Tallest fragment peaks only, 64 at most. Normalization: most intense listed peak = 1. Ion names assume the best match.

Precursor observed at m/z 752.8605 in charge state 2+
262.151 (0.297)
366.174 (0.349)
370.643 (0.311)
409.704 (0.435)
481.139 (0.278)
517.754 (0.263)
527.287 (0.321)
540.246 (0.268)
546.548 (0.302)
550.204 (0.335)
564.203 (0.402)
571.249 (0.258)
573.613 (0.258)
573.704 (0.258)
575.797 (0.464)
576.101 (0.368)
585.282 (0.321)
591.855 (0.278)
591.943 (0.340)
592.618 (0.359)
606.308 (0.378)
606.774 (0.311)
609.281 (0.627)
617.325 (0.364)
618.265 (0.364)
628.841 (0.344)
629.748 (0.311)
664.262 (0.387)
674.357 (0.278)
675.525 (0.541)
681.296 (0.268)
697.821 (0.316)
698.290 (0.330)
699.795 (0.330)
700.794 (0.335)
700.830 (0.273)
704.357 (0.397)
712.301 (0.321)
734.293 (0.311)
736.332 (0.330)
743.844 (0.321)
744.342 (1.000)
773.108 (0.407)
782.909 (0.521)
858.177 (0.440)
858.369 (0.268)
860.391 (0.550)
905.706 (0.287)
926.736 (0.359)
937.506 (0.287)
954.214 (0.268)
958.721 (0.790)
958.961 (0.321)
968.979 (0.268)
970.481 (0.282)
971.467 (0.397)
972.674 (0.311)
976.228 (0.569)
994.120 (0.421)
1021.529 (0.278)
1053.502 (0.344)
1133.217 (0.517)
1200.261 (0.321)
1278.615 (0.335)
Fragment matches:
y4 366.174
y6 540.246
y8 744.342
y10 858.369
y11 971.467
b8 704.357
b10++ 409.704
b16++ 700.830
b12-H2O++ 517.754
precursor-H2O++ 743.844
Peptide: SSSKGSLGGGFSSGGFS-[Amidated] (confidence 99%)
Modifications: amidation on the C-terminus | Chemical formula: C63H97N19O24 | Calculated mass: 1503.6954 Da | Precursor mass error: +7.3 ppm | Matched intensity: 17% | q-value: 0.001 | From protein: Keratin, type I cytoskeletal 10 (KRT10, P13645) | Position in protein: 37-53 | Organism: Homo sapiens | Stretches of unproven order: S1-S6, G14-F16

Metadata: Material from Mus musculus was analysed. The peptides went into the measurement without being digested by a protease. Mass spectrometer: timsTOF HT.